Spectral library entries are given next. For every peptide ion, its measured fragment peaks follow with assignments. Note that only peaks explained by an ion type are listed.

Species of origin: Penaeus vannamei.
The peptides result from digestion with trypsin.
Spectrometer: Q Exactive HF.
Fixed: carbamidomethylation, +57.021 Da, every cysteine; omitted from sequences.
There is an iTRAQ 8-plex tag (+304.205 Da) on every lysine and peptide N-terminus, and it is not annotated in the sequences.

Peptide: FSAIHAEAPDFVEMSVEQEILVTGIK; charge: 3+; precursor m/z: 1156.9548
* 110.071 : 15 [immonium H]
* 213.087 : 10 [PD internal]
* 258.109 : 15 [EQ internal]
* 360.154 : 20 [PDF internal]
* 430.749 : 11 [b5++]
* 451.316 : 100 [y1]
* 452.278 : 15 [b1]
* 466.267 : 11 [b6++]
* 530.790 : 24 [b7++]
* 564.401 : 22 [y2]
* 566.306 : 43 [b8++]
* 588.268 : 16 [PDFVE internal]
* 610.349 : 18 [b3]
* 621.422 : 70 [y3]
* 672.349 : 41 [b10++]
* 722.471 : 90 [y4]
* 723.440 : 57 [b4]
* 745.881 : 43 [b11++]
* 795.416 : 40 [b12++]
* 821.539 : 53 [y5]
* 859.937 : 81 [b13++]
* 925.459 : 21 [b14++]
* 931.536 : 18 [b6]
* 934.623 : 46 [y6]
* 959.972 : 47 [b15-H2O++]
* 968.971 : 16 [b15++]
* 1009.503 : 17 [b16-H2O++]
* 1047.708 : 20 [y7]
* 1060.572 : 35 [b7]
* 1083.024 : 14 [b17++]
* 1131.610 : 62 [b8]
* 1176.759 : 10 [y8]
* 1211.587 : 26 [b19++]
* 1343.684 : 11 [b10]
How sure: 99%